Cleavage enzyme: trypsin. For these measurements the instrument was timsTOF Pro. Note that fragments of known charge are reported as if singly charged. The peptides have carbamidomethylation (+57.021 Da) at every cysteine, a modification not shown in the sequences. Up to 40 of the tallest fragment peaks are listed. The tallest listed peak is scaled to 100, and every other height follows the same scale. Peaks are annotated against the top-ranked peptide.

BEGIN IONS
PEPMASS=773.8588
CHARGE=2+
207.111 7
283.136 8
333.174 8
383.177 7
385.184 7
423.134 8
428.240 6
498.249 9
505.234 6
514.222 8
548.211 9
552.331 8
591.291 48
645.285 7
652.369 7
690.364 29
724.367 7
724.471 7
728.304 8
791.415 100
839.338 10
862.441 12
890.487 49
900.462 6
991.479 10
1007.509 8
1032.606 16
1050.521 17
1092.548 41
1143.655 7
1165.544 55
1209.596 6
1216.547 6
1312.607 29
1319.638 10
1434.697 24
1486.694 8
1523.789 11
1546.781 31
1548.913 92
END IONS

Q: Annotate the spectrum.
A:
mz,ion
591.291,y5
690.364,y6
791.415,y7
890.487,y8
1050.521,y9
1165.544,y10
1312.607,y11
839.338,b7-H2O
207.111,a2
423.134,internal-FDC

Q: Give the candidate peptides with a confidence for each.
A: SFFDCVTVSDIEK
Probability correct: 0.99

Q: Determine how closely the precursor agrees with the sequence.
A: m/z calculated: 773.8583. Resulting error: +0.6 ppm.

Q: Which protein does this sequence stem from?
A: Hormone-sensitive lipase (Lipe, E9Q4M2), residues 235 to 247.

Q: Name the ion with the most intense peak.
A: Ion y7 is the peak at m/z 791.415: the last 7 residues (TVSDIEK), charge 1+.